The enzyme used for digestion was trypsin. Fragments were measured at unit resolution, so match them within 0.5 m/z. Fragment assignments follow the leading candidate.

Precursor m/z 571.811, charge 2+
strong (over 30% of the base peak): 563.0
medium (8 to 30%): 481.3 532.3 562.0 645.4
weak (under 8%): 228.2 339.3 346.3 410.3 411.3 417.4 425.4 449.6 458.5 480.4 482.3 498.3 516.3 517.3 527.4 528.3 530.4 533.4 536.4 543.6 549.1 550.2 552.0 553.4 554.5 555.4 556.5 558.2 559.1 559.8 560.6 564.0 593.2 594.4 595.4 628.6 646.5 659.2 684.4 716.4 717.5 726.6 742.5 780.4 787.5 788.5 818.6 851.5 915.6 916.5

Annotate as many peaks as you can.
m/z 417.4: y4
m/z 532.3: y5
m/z 645.4: y6
m/z 716.4: y7
m/z 787.5: y8
m/z 915.6: y9
m/z 339.3: b3-NH3
m/z 410.3: b4-NH3
m/z 481.3: b5-NH3
m/z 594.4: b6-NH3
m/z 563.0: precursor-H2O²⁺
m/z 411.3: b4-NH3+i
m/z 482.3: b5-NH3+i
m/z 533.4: y5+i
m/z 595.4: b6-NH3+i
m/z 646.5: y6+i
m/z 717.5: y7+i
m/z 788.5: y8+i
m/z 916.5: y9+i

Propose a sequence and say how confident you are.
QVQAALDAAQK
ID confidence: 99%
Could also be: none found

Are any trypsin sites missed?
No site was missed.

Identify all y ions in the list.
y4, y5, y6, y7, y8 and y9.

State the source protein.
Multidrug resistance protein 1 (CGI_10017999, K1QDF1), residues 1231 to 1241; it is shared, with other genes numbering 3.

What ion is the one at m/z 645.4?
The signal at m/z 645.4 is annotated y6: the last 6 residues (LDAAQK), charge 1+.